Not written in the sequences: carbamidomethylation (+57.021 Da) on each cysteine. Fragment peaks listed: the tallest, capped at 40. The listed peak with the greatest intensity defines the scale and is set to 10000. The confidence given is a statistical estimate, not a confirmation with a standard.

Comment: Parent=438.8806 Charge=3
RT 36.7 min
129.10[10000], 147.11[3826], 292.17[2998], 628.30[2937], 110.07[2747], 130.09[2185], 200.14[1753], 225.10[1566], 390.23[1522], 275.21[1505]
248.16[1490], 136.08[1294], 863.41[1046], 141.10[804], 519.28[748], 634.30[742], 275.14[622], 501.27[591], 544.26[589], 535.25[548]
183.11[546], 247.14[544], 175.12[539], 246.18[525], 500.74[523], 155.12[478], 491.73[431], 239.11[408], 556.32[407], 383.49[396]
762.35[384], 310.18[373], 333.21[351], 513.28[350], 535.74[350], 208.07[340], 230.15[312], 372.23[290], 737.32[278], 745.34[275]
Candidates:
1. NLSHTQDEGSVK (0.99)
Modifications: none | Chemical formula: C53H87N17O22 | Monoisotopic mass: 1313.6212 Da | Precursor error: -0.9 ppm | Intensity explained: 59% | Bonds covered: 8 of 11 | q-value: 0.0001 | Protein match: Uveal autoantigen with coiled-coil domains and ankyrin repeats (Uaca, Q8CGB3) | Residues: 278-289 | Species: Mus musculus
Labelled peaks: 110.07 (immonium H); 129.10 (y1-H2O); 130.09 (y1-NH3); 147.11 (y1); 200.14 (a2); 246.18 (y2); 333.21 (y3); 372.23 (y4-H2O); 390.23 (y4); 491.73 (y9-H2O++); 500.74 (y9++); 501.27 (y5-H2O); 535.25 (y10-H2O++); 535.74 (y10-NH3++); 544.26 (y10++); 634.30 (y6); 745.34 (y7-NH3); 863.41 (y8)

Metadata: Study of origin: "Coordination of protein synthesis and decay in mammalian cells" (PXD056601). The sample was prepared from Mus musculus. Enzyme used for proteolysis: trypsin. The fragmentation method was HCD, and the measurements were made on Orbitrap Exploris 480.